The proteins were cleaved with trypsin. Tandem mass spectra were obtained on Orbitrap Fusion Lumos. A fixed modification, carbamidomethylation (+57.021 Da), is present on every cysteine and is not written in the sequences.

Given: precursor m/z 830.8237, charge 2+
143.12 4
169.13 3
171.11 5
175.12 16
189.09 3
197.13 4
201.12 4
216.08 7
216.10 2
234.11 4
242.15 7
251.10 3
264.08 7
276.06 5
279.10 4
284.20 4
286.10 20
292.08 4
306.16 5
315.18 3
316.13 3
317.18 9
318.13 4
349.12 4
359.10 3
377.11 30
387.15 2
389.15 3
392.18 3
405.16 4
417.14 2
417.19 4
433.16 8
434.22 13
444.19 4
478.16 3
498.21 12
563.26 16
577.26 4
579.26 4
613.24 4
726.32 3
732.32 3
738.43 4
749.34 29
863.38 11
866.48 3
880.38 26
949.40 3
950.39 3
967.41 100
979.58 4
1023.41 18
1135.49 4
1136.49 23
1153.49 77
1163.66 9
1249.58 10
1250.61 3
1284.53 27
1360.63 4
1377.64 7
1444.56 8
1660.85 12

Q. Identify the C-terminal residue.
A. R = arginine.

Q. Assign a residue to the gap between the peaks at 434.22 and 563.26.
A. Peak-to-peak difference 129.04; matches glutamate (E), residue mass 129.04.

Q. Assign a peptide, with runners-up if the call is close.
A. TDCMWSMWEQMR - very strong, 99%

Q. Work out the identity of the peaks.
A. 967.41 [y7]; 1153.49 [y8]; 377.11 [b3]; 749.34 [y5]; 1284.53 [y9]; 880.38 [y6]; 175.12 [y1]; 563.26 [y4]; 434.22 [y3]; 1444.56 [y10]; 264.08 [int. CM-CO]; 276.06 [int. DC]; 306.16 [y2]; 292.08 [int. CM]; 349.12 [a3]; 318.13 [int. MW]; 444.19 [int. WEQ]; 1135.49 [y8-H2O]; 405.16 [int. MWS]; 417.19 [y3-NH3]; 189.09 [a2]; 478.16 [int. CMW]; 949.40 [y7-H2O]; 359.10 [b3-H2O]; 950.39 [y7-NH3]; 389.15 [int. EQM]; 732.32 [y5-NH3]; 316.13 [int. WE]; 387.15 [int. MWS-H2O]

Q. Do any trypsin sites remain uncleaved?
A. No missed sites.

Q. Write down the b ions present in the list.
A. b3.

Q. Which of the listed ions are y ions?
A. y1, y2, y3, y4, y5, y6, y7, y8, y9 and y10.

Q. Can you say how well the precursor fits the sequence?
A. We calculate m/z 830.8224, so the error is +1.6 ppm.